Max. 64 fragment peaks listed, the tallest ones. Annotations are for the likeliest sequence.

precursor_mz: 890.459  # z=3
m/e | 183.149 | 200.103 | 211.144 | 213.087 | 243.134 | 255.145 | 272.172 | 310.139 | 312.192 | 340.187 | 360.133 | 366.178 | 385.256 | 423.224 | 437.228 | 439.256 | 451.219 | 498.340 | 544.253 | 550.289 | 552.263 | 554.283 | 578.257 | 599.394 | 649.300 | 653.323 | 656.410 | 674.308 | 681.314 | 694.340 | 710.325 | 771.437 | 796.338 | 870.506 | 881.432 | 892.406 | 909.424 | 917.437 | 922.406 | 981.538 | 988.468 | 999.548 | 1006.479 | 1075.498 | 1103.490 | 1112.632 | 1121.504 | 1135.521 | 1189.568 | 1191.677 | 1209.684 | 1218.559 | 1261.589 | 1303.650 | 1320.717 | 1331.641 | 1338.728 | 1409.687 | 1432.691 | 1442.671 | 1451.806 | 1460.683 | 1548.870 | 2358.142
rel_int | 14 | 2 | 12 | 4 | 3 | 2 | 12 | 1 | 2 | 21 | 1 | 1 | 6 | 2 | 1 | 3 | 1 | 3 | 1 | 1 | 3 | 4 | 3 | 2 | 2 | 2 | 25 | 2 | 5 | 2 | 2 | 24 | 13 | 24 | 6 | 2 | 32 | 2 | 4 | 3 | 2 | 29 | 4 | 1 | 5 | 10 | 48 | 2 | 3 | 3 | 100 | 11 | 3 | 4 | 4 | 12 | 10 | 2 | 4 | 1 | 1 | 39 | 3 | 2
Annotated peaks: 183.149 is int. LP-28, 200.103 is b2, 211.144 is int. LP, 213.087 is int. PD, 243.134 is int. LE, 255.145 is y2-17, 272.172 is y2, 310.139 is int. PDP, 340.187 is int. PLE, 360.133 is b3, 366.178 is int. HDL, 385.256 is y3, 423.224 is int. LPDP, 439.256 is int. PLEV, 498.340 is y4, 544.253 is b5, 552.263 is int. PDPLE, 554.283 is int. PLEVD, 653.323 is a6, 656.410 is y6, 681.314 is b6, 771.437 is y7, 796.338 is b7, 870.506 is y8, 881.432 is a8, 892.406 is b8-17, 909.424 is b8, 981.538 is y9-18, 988.468 is b9-18, 999.548 is y9, 1006.479 is b9, 1103.490 is b10-18, 1112.632 is y10, 1121.504 is b10, 1191.677 is y11-18, 1209.684 is y11, 1218.559 is b11, 1303.650 is a12, 1320.717 is y12-18, 1331.641 is b12, 1338.728 is y12, 1432.691 is a13, 1442.671 is b13-18, 1451.806 is y13, 1460.683 is b13, 1548.870 is y14
Potential peptides:
1) AQC[Carbamidomethyl]LAHDLPDPLEPLEVDGTLLPR	secure, 99%
Modified residues: carbamidomethylation on C3
Chemical formula: C117H189N31O38S
Calculated mass: 2668.3531 Da
Measured neutral mass: 2668.355 Da
Order not shown by the fragments: A1-Q2, L4-A5, G19-T20, P23-R24

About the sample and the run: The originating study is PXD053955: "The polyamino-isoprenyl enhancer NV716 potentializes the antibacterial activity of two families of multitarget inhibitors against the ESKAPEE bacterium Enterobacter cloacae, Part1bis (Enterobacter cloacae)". Taxon: Enterobacter cloacae. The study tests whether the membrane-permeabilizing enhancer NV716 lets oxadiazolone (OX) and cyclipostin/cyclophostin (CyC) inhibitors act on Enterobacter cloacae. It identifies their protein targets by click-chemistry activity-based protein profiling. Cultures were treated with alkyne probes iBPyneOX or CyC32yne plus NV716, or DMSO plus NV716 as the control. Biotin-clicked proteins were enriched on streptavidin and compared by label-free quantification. Recorded for this sample: strain: ATCC 23355; material: cell lysate; extract: streptavidin enrichment of click-labelled proteins. The digesting enzyme was trypsin. For these measurements the instrument was Q Exactive Plus. Peaks come from MaxQuant's processed lists, in which most multiply charged fragments are given as 1+.